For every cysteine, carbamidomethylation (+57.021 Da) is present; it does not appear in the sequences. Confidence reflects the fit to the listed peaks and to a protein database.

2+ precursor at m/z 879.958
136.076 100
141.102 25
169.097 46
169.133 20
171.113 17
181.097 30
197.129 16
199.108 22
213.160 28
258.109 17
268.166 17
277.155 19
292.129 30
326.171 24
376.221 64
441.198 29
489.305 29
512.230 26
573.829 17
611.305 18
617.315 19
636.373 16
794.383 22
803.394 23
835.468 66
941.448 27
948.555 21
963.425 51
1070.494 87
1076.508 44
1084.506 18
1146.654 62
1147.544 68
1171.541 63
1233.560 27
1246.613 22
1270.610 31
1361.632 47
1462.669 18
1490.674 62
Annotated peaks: 136.076: Y immonium; 213.160: b2; 376.221: b3; 489.305: b4; 1084.506: y9; 1171.541: y10; 1270.610: y11
Best hit: VLYLVSSTAE[Methyl]CFLSR (0.30); alternatively none of these (0.70)

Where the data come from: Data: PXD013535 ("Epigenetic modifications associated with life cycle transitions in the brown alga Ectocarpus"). This sample is of Ectocarpus siliculosus origin. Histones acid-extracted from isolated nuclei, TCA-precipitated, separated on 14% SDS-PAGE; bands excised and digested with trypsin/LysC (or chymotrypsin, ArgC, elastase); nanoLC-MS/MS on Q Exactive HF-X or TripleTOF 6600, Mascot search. Recorded for this sample: strain: Ec32; material: histones from isolated nuclei; extract: acid-extracted histones, SDS-PAGE gel band, protease digest. Digestion of the proteins employed trypsin. Instrument: Q Exactive HF-X, HCD.